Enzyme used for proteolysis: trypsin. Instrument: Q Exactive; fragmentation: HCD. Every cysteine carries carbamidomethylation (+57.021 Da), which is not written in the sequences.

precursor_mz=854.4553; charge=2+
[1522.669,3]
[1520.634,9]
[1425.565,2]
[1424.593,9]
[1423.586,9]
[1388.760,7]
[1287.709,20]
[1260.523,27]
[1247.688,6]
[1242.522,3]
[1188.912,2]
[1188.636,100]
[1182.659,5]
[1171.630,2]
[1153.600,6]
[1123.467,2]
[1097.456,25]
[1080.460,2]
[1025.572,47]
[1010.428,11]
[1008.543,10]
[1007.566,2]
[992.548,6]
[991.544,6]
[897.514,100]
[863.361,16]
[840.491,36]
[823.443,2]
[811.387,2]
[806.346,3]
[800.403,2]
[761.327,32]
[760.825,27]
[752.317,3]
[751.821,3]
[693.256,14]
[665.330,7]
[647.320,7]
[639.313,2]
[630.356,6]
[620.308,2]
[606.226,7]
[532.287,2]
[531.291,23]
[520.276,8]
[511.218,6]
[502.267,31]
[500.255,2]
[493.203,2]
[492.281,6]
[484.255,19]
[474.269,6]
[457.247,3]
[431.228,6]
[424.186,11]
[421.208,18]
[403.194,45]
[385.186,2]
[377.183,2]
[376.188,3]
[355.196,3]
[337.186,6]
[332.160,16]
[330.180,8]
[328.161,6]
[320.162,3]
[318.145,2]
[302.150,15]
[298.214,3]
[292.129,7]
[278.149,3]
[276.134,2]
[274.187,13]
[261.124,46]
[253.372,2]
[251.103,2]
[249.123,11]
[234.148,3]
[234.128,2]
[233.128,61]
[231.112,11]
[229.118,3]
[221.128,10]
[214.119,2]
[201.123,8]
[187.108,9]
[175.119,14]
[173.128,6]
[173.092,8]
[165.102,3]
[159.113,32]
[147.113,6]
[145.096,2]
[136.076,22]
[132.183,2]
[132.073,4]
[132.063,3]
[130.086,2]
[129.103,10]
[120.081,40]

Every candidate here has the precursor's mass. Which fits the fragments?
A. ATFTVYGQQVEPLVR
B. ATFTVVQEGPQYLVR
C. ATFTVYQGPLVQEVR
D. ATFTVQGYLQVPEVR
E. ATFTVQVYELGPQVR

The peptide is ATFTVYQGPLVQEVR (C).

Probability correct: 99%
Matched peaks: 120.081 (F immonium), 136.076 (Y immonium), 145.096 (a(2)), 173.092 (b(2)), 173.128 (internal TV-CO), 175.119 (y(1)), 201.123 (internal TV), 221.128 (internal TF-CO), 229.118 (internal EV), 231.112 (internal TF-H2O), 249.123 (internal TF), 274.187 (y(2)), 292.129 (internal YQ), 302.150 (b(3)-H2O), 320.162 (b(3)), 403.194 (b(4)-H2O), 421.208 (b(4)), 492.281 (a(5)), 502.267 (b(5)-H2O), 520.276 (b(5)), 531.291 (y(4)), 630.356 (y(5)), 665.330 (b(6)-H2O), 840.491 (y(7)), 897.514 (y(8)), 1007.566 (y(9)-H2O), 1008.543 (y(9)-NH3), 1025.572 (y(9)), 1188.636 (y(10)), 1287.709 (y(11)), 1388.760 (y(12))